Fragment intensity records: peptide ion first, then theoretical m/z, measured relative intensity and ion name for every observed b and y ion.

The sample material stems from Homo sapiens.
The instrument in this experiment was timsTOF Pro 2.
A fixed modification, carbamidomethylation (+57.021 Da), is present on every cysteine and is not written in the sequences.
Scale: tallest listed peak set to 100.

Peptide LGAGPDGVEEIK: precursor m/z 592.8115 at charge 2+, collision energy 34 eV
242.150 | 6 b3
260.197 | 31 y2
299.171 | 43 b4
389.239 | 36 y3
518.282 | 19 y4
617.350 | 44 y5
667.341 | 58 b8
674.372 | 46 y6
789.399 | 24 y7
796.384 | 13 b9
886.452 | 5 y8
925.426 | 24 b10
943.473 | 100 y9
1014.510 | 34 y10
1071.532 | 45 y11

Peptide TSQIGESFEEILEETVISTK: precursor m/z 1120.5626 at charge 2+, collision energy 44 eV
317.146 | 89 b3
335.193 | 69 y3
430.230 | 71 b4
448.277 | 64 y4
487.251 | 100 b5
547.345 | 63 y5
616.294 | 79 b6
648.393 | 54 y6
703.326 | 24 b7
777.435 | 55 y7
906.478 | 11 y8
1019.562 | 76 y9
1108.479 | 25 b10
1132.646 | 65 y10
1221.563 | 83 b11
1261.689 | 30 y11
1334.647 | 64 b12
1537.800 | 52 y13

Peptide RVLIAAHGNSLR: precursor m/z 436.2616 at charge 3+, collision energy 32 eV
256.177 | 9 b2
288.203 | 11 y2
342.183 | 4 y6 2+
369.261 | 43 b3
375.235 | 10 y3
377.701 | 17 y7 2+
381.243 | 14 b7 2+
409.753 | 13 b8 2+
413.220 | 9 y8 2+
466.775 | 28 b9 2+
482.345 | 31 b4
489.278 | 26 y4
546.299 | 100 y5
553.382 | 58 b5
624.419 | 32 b6
683.358 | 40 y6
754.395 | 10 y7
825.433 | 10 y8
932.542 | 4 b9
938.517 | 19 y9

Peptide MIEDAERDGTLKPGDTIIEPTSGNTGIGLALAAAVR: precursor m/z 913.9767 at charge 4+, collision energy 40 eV
274.187 | 51 y2
345.224 | 23 y3
416.262 | 55 y4
487.299 | 77 y5
600.383 | 32 y6
642.375 | 12 y14 2+
671.420 | 68 y7
680.332 | 42 b12 2+
784.504 | 20 y8
841.525 | 100 y9
954.609 | 34 y10
960.409 | 14 b8
978.491 | 32 b18 2+
1011.631 | 59 y11
1043.012 | 63 b19 2+
1112.679 | 21 y12
1118.478 | 18 b10
1142.062 | 47 b21 2+
1283.743 | 29 y14
1321.634 | 29 b25 2+
1350.145 | 36 b26 2+
1435.198 | 43 b28 2+

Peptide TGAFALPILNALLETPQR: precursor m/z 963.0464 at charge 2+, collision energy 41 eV
230.114 | 33 b3
377.182 | 30 b4
400.230 | 23 y3
448.219 | 100 b5
501.278 | 82 y4
561.303 | 63 b6
630.321 | 77 y5
658.356 | 18 b7
743.405 | 31 y6
771.440 | 18 b8
856.489 | 19 y7
884.524 | 10 b9
927.526 | 30 y8
1041.569 | 24 y9
1069.604 | 32 b11
1154.653 | 16 y10
1182.688 | 21 b12
1364.790 | 59 y12
1424.815 | 19 b14
1477.874 | 24 y13
1525.862 | 23 b15
1548.911 | 23 y14

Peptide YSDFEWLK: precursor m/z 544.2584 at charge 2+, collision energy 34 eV
251.103 | 69 b2
260.197 | 70 y2
366.130 | 37 b3
446.276 | 100 y3
513.198 | 70 b4
575.319 | 10 y4
642.241 | 9 b5
722.387 | 10 y5
837.414 | 71 y6
924.446 | 84 y7